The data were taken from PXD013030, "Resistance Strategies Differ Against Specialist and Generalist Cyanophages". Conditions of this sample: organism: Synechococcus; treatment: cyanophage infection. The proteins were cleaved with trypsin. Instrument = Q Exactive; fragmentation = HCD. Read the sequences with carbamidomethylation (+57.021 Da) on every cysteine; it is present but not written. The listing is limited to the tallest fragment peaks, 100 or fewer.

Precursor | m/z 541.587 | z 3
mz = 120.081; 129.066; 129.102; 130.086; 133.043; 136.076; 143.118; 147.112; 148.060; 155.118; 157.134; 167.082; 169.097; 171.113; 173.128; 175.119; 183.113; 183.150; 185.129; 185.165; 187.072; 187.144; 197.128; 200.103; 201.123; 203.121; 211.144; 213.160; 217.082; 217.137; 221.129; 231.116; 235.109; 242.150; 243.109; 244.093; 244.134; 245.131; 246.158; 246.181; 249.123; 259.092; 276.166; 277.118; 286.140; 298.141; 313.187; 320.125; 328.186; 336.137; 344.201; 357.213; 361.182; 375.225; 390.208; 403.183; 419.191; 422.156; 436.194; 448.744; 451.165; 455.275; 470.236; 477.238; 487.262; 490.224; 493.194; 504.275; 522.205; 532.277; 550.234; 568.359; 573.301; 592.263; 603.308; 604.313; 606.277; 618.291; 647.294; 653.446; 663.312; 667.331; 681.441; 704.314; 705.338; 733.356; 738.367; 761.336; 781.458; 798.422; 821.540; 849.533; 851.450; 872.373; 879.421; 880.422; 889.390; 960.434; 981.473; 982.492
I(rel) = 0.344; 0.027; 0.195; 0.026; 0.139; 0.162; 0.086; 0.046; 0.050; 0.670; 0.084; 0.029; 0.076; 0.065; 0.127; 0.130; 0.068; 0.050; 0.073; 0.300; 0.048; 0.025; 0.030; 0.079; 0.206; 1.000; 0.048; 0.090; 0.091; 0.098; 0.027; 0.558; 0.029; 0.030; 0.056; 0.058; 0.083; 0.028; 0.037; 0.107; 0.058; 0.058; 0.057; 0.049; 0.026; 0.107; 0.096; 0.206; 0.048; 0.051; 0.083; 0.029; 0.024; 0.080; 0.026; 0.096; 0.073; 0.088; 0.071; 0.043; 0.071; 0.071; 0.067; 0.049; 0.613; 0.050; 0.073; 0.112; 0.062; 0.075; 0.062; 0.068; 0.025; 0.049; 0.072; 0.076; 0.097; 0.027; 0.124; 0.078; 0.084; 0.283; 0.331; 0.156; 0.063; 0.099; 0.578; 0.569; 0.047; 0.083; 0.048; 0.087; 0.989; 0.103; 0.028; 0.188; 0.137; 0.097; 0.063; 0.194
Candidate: VIDGFMAQGGCPNTR
Probability correct: 99%
Calculated mass: 1621.7341 Da
Share of listed intensity explained: 29%
Cleavages seen: 12 of 14
Neutral mass: 1621.739 Da
Residues the ladder does not order: V1-I2, G4-F5
Ion assignments:
mz,ion
120.081,Imm-F
133.043,Imm-C(cam)
175.119,y1
185.165,a2
213.160,b2
243.109,int QGG
244.134,y4^2
276.166,y2
286.140,int IDG
320.125,int DGF
328.186,b3
336.137,int GFM
390.208,y3
436.194,y8-18^2
451.165,int DGFM
470.236,y4-17
487.262,y4
532.277,b5
647.294,y5
663.312,b6
704.314,y6
761.336,y7
872.373,y8-17
889.390,y8
960.434,y9